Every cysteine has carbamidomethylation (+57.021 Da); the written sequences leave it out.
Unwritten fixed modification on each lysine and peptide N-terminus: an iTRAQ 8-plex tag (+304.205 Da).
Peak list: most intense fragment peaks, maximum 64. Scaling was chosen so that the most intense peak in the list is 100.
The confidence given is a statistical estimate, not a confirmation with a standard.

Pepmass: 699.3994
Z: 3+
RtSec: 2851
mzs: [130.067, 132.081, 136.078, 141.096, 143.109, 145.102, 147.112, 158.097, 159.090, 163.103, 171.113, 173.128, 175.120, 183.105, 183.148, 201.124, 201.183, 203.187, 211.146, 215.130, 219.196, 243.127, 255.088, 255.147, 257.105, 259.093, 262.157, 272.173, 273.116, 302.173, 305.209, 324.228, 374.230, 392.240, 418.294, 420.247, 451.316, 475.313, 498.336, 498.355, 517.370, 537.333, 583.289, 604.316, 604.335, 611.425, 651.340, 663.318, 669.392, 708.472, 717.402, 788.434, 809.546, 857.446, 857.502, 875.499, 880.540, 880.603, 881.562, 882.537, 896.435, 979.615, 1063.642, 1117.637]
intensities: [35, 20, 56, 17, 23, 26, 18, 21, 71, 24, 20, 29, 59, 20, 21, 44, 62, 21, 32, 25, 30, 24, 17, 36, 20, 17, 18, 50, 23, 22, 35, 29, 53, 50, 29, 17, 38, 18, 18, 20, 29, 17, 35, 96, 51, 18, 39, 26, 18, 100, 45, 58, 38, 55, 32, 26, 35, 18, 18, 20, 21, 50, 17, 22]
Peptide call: SPDIASLEVATPILIPR (0.99)
Modified residues: only the fixed ones
Error: -20.6 ppm
Matched intensity: 35%
Peak assignments: 175.120 y1 | 255.147 y2-NH3 | 272.173 y2 | 305.209 tag ion | 324.228 int(PIL) | 392.240 b1 | 498.336 y4 | 604.316 b3 | 611.425 y5 | 708.472 y6 | 717.402 b4 | 788.434 b5 | 857.446 b6-H2O | 880.540 y8 | 979.615 y9

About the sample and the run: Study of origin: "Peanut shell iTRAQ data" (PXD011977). The sample originates from Arachis hypogaea. The sample: run type: fraction series; material: shell; extract: high-pH reversed-phase peptide fraction; itraq channels: mixed treatment conditions. The peptides result from digestion with trypsin. The instrument in this experiment was TripleTOF 5600.